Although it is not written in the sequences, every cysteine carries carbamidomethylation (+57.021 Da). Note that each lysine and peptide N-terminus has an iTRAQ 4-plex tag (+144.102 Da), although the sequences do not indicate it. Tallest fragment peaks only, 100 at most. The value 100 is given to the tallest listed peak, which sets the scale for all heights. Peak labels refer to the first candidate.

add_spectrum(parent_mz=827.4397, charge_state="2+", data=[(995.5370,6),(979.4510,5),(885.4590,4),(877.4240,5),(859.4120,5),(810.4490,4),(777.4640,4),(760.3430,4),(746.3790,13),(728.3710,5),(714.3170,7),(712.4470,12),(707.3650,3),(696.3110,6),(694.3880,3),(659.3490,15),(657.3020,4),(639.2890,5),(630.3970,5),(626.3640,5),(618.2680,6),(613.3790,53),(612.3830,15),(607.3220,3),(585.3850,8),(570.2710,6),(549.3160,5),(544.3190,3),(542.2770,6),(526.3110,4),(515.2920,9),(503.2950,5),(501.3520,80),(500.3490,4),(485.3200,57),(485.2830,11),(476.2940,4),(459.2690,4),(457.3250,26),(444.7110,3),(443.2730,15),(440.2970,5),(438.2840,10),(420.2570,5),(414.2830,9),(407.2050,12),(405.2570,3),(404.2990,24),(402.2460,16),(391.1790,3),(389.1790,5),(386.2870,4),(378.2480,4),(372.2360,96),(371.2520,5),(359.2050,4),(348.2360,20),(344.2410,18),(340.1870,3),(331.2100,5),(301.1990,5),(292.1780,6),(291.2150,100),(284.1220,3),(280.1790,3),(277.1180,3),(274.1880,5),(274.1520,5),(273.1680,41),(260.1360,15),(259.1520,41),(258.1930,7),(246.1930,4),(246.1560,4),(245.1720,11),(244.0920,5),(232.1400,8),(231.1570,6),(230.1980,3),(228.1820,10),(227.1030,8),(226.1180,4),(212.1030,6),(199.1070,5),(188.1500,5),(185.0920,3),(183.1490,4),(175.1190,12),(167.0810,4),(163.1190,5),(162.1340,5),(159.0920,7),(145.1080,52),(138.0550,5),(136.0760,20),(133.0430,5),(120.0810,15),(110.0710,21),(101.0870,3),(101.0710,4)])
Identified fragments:
imm. Q 101.0710
imm. F 120.0810
whole tag 145.1080
int EP-CO 199.1070
int EP 227.1030
a1 245.1720
b1 273.1680
y1-NH3 274.1880
int FE 277.1180
y1 291.2150
int EPL 340.1870
a2 344.2410
b2 372.2360
y2-H2O 386.2870
y2 404.2990
b3 443.2730
y3 501.3520
b4-H2O 526.3110
b4 544.3190
y4-H2O 612.3830
y4 630.3970
b5 659.3490
b6-H2O 728.3710
b6 746.3790
y5 777.4640
b7-H2O 859.4120
b7 877.4240
y7 995.5370
Match: QVATDSMFEPLK 99%
Calculated monoisotopic mass: 1652.8687 Da | Precursor mass error: -2.3 ppm | Bonds covered: 11 of 11 | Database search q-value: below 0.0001 | From protein: Dynein axonemal heavy chain 17 (Dnah17, Q69Z23) | Residues: 1133-1144 | Protein's organism: Mus musculus | Measured neutral mass: 1652.865 Da

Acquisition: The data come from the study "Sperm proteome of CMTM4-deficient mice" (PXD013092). The material is from Mus musculus. Sample details: material: sperm; itraq mix: Cmtm4 knockout and wild type. Cleavage enzyme: trypsin. Spectra from Q Exactive.